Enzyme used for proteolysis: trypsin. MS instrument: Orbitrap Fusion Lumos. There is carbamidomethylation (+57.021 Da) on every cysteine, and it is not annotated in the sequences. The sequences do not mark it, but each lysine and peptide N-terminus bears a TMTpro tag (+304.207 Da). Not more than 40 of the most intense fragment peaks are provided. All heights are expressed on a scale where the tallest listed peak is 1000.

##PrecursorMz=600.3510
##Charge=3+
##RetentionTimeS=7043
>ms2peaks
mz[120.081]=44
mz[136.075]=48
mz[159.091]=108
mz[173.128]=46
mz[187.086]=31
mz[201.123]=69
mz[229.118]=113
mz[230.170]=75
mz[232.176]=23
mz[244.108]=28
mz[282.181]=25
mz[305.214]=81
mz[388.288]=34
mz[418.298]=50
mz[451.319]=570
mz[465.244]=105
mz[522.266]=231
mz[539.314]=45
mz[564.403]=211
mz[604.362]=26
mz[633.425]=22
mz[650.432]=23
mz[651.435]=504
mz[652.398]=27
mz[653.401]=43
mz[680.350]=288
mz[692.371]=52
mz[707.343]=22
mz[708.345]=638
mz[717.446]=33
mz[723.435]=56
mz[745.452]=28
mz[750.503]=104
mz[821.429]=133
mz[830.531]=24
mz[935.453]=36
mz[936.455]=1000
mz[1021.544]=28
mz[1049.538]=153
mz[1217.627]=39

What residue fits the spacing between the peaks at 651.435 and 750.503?
The spacing comes out at 99.068. That corresponds to valine (V), residue mass 99.068.

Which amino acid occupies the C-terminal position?
K (lysine).

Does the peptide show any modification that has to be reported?
Modifications to report: none.

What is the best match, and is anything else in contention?
1. CGWLDLVSLK (firm)

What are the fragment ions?
159.091: W immonium
173.128: int(SL-CO)
201.123: int(SL)
229.118: int(LD)
244.108: int(GW)
305.214: tag ion
451.319: y1
465.244: b1
522.266: b2
564.403: y2
633.425: y3-H2O
651.435: y3
680.350: a3
708.345: b3
750.503: y4
821.429: b4
936.455: b5
1021.544: a6
1049.538: b6
1217.627: b8-H2O

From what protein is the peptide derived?
Adenylosuccinate synthetase isozyme 2 (Adss2, P46664), residues 338 to 347.

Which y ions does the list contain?
y1, y2, y3 and y4.

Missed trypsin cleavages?
None.

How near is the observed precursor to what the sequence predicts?
The expected m/z is 600.3509, making the error +0.2 ppm.